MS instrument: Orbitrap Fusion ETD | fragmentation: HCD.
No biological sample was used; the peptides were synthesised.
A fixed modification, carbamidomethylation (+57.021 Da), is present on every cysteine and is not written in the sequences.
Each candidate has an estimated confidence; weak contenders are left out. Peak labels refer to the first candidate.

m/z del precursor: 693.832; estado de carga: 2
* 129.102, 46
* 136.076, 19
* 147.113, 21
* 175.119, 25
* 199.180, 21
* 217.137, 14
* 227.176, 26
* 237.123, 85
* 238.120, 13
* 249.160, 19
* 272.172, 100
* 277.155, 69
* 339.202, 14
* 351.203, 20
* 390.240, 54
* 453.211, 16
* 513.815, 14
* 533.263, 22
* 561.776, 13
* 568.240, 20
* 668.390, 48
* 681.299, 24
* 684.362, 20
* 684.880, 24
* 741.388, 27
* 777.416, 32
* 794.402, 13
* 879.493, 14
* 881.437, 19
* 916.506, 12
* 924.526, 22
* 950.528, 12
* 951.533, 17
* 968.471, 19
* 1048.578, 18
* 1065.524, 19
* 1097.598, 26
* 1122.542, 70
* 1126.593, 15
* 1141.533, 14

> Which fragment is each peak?
136.076 = Y immonium, 175.119 = y1, 237.123 = a2, 453.211 = y3, 533.263 = y9++, 561.776 = y10++, 568.240 = y4, 794.402 = y6, 881.437 = y7, 968.471 = y8, 1065.524 = y9, 1122.542 = y10

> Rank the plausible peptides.
TYGPSSLLDYDR
Est. probability: 0.99

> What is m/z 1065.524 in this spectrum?
m/z 1065.524 corresponds to y9, i.e. the last 9 residues (PSSLLDYDR), charge 1+.

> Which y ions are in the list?
y1, y3, y4, y6, y7, y8, y9 and y10.